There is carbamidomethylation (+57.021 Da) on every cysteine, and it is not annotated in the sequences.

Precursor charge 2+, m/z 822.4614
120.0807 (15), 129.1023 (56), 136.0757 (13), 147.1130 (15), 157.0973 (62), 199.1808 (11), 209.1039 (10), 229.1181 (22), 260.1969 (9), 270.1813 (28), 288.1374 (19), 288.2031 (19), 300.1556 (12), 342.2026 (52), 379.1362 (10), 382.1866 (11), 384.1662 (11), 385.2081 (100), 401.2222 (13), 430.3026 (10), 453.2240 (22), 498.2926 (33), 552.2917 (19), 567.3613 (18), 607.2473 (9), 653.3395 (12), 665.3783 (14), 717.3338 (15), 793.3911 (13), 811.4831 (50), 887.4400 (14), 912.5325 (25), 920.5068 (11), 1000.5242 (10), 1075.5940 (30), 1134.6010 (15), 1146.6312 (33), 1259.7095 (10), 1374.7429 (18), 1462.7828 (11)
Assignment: (+43.01)-LIDLAYTPFHAVLK (prob. 0.99)
Formula: C79H122N18O20
Backbone bonds with an ion: 11 of 13
Protein: Integrator complex subunit 14 (INTS14, Q96SY0)
Residues: 204-217
Observed mass: 1642.908 Da
Stretches of unproven order: P8-F9, A11-V12
Labelled peaks:
- 120.0807: imm F
- 129.1023: a1
- 136.0757: imm Y
- 147.1130: y1
- 157.0973: b1
- 209.1039: int(HA)
- 229.1181: int(ID)
- 260.1969: y2
- 270.1813: b2
- 300.1556: int(DLA)
- 342.2026: int(IDL)
- 382.1866: int(PFH)
- 385.2081: b3
- 430.3026: y4
- 453.2240: int(PFHA)
- 498.2926: b4
- 552.2917: int(PFHAV)
- 567.3613: y5
- 665.3783: int(PFHAVL)
- 811.4831: y7
- 912.5325: y8
- 1075.5940: y9
- 1146.6312: y10
- 1259.7095: y11
- 1374.7429: y12

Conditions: In terms of species, the sample is from Homo sapiens. Conditions of this sample: clinical group: histologically normal; time: adult; material: CD4+ T cells; extract: basic reversed-phase peptide fractionation; method: basic reversed-phase fractionation, LTQ Orbitrap Elite; fraction: 03. The proteins were cleaved with trypsin. Ion dissociation was performed by HCD.